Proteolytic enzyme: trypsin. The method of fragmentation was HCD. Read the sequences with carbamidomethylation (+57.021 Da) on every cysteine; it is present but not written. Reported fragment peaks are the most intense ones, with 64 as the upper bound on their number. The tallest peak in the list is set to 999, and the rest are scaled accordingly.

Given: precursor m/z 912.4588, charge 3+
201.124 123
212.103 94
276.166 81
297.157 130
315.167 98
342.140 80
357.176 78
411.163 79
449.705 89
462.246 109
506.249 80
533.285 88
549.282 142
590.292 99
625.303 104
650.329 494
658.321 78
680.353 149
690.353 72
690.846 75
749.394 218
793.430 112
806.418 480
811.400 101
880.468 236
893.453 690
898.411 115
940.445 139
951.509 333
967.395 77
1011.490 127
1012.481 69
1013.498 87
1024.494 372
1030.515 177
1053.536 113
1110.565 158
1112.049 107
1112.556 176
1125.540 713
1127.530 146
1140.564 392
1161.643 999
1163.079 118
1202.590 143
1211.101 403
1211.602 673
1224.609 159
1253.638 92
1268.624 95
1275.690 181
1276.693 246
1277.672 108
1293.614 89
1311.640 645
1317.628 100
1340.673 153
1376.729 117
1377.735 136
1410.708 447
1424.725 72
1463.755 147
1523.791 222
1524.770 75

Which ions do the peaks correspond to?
[(201.124, "b(2)"), (212.103, "internal-NP"), (297.157, "b(3)-H2O"), (315.167, "b(3)"), (549.282, "y(4)"), (650.329, "y(5)"), (658.321, "b(6)-H2O"), (749.394, "y(6)"), (806.418, "y(7)"), (893.453, "y(8)"), (1024.494, "y(9)"), (1030.515, "y(19)²⁺"), (1112.049, "y(20)²⁺"), (1112.556, "y(20)²⁺ M+1"), (1125.540, "y(10)"), (1202.590, "y(22)-NH3²⁺"), (1211.101, "y(22)²⁺"), (1211.602, "y(22)²⁺ M+1"), (1224.609, "y(11)"), (1311.640, "y(12)"), (1410.708, "y(13)"), (1424.725, "b(13)"), (1523.791, "y(14)")]

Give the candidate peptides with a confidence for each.
LSNPTYGDLNHLVSVTMSGVTTCLR
ID confidence: 0.99
Further peaks fit a co-eluting peptide: LNEESISLESVMAEFK, 2+, precursor 913.45. Ions: b(3) 357.176, y(5) 625.303, y(7) 811.400, y(8) 940.445, y(9) 1053.536, y(10) 1140.564, y(11) 1253.638, y(12) 1340.673